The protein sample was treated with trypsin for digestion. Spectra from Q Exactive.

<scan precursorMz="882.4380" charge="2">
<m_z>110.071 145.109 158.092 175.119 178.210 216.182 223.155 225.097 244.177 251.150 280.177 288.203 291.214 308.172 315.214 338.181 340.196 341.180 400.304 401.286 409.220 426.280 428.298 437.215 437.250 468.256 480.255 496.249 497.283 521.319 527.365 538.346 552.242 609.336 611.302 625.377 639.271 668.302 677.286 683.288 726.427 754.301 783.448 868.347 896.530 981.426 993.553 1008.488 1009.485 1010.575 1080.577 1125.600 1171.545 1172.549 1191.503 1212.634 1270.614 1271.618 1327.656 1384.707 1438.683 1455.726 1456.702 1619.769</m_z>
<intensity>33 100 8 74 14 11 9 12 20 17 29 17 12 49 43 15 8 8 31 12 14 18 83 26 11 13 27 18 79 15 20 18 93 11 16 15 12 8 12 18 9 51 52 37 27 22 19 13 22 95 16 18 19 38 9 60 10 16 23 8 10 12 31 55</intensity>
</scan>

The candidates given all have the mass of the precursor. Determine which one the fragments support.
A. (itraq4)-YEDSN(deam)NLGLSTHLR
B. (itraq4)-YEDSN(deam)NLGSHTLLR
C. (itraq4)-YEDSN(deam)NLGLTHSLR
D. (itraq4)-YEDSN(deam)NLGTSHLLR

Answer: D
Matches (b and y ions) = 17 for A, 18 for B, 17 for C and 20 for D.

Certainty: firm
Fragment ions: 175.119: y1, 288.203: y2, 401.286: y3, 538.346: y4, 625.377: y5, 726.427: y6, 783.448: y7, 896.530: y8, 1010.575: y9, 1125.600: y10, 1212.634: y11, 1327.656: y12, 1456.702: y13, 308.172: b1, 437.215: b2, 552.242: b3, 639.271: b4, 754.301: b5, 868.347: b6, 981.426: b7, 158.092: y1-NH3, 521.319: y4-NH3, 993.553: y9-NH3, 1438.683: y13-H2O, 280.177: a1, 409.220: a2, 223.155: int. HL-CO, 225.097: int. SH, 251.150: int. HL, 338.181: int. SHL, 110.071: immonium H, 145.109: cleaved tag